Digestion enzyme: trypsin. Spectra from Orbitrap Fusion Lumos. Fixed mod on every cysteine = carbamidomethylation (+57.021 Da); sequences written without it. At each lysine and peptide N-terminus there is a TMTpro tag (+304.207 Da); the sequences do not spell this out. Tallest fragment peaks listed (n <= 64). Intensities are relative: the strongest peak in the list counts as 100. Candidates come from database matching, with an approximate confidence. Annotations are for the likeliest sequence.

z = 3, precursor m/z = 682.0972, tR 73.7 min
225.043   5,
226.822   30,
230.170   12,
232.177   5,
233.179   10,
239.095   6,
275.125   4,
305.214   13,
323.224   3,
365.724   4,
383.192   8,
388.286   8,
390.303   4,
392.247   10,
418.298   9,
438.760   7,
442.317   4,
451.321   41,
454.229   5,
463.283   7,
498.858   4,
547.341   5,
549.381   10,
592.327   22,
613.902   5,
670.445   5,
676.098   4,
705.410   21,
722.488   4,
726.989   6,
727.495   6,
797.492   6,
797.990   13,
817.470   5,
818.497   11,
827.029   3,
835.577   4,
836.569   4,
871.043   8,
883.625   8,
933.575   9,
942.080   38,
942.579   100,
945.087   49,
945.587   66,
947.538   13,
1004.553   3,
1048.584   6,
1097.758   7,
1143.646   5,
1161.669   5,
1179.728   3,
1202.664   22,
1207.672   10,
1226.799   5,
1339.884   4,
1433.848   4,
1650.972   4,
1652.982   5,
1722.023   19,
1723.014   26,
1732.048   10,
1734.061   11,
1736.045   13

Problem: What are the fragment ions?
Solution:
305.214: tag ion
392.247: b1
442.317: y2^2
451.321: y1
463.283: b2
498.858: y3^2
549.381: y4^2
592.327: b3
613.902: y5^2
670.445: y6^2
676.098: prec-18^3
705.410: b4
726.989: y7^2
727.495: y7^2 iso1
797.492: b9^2
818.497: b5
827.029: y9^2
883.625: y2
947.538: b6
1048.584: b7
1097.758: y4
1161.669: b8
1226.799: y5
1339.884: y6

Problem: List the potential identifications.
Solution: {"SAELLETLKK": "99%"}

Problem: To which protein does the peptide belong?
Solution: Isoleucine--tRNA ligase (ileS, Q6MKX0), residues 846 to 855.

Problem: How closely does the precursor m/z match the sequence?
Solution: The m/z calculates to 682.0993, so the error is -3.1 ppm.

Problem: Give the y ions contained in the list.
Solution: y1, y2, y3, y4, y5, y6, y7 and y9.